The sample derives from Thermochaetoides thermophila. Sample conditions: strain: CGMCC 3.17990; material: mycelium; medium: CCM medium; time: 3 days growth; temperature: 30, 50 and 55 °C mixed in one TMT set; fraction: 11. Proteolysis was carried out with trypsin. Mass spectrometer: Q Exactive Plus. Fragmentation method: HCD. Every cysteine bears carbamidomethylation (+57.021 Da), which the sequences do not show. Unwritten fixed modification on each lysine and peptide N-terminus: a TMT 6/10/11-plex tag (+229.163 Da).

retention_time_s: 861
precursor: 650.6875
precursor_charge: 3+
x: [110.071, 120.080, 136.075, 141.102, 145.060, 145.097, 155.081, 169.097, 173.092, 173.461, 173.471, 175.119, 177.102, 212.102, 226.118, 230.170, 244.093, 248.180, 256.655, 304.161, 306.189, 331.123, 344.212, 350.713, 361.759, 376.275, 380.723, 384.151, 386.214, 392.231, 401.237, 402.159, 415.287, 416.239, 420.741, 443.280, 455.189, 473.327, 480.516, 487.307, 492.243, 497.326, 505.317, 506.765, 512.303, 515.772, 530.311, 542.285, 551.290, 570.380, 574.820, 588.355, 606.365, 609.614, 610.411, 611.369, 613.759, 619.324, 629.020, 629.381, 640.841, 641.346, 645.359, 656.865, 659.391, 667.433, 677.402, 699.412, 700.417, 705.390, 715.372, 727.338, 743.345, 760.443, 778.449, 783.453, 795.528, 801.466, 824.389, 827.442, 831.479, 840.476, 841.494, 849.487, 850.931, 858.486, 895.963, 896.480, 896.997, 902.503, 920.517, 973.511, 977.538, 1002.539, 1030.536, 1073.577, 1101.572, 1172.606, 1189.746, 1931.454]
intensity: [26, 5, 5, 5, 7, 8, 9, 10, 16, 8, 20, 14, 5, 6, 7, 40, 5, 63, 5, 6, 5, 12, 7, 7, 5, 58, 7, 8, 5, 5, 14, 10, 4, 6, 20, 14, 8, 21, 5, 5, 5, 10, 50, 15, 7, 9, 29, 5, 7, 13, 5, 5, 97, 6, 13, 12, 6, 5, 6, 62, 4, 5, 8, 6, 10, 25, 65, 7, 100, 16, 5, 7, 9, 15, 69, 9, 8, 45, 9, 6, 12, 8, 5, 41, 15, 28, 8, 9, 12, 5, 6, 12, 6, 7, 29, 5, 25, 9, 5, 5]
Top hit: NVSVATGN(+0.98)GAATATEK
Match confidence: high
PTMs: deamidation on N8
Elemental formula: C76[13C]8H142N20[15N]2O30
Matched intensity: 62%
Source protein: CRAL-TRIO domain-containing protein (CTHT_0037480, G0S7Y8)
Protein's organism: Chaetomium thermophilum
Neutral mass: 1949.041 Da
Order not shown by the fragments: none
Marked peaks: 376.28 (y1+) | 505.32 (y2+) | 606.37 (y3+) | 677.40 (y4+) | 778.45 (y5+) | 849.49 (y6+) | 920.52 (y7+) | 977.54 (y8+) | 344.21 (b1+) | 443.28 (b2+) | 530.31 (b3+) | 629.38 (b4+) | 700.42 (b5+) | 801.47 (b6+) | 858.49 (b7+) | 973.51 (b8+) | 1030.54 (b9+) | 1101.57 (b10+) | 1172.61 (b11+) | 487.31 (y2-H2O+) | 588.36 (y3-H2O+) | 659.39 (y4-H2O+) | 760.44 (y5-H2O+) | 380.72 (y5-H2O++) | 831.48 (y6-H2O+) | 416.24 (y6-H2O++) | 512.30 (b3-H2O+) | 611.37 (b4-H2O+) | 783.45 (b6-H2O+) | 840.48 (b7-H2O+) | 415.29 (a2+) | 1002.54 (a9+) | 1073.58 (a10+) | 145.10 (int AT-CO) | 155.08 (int AT-H2O) | 173.09 (int AT) | 244.09 (int N(+0.98)GA) | 331.12 (int TGN(+0.98)G) | 230.17 (intact tag)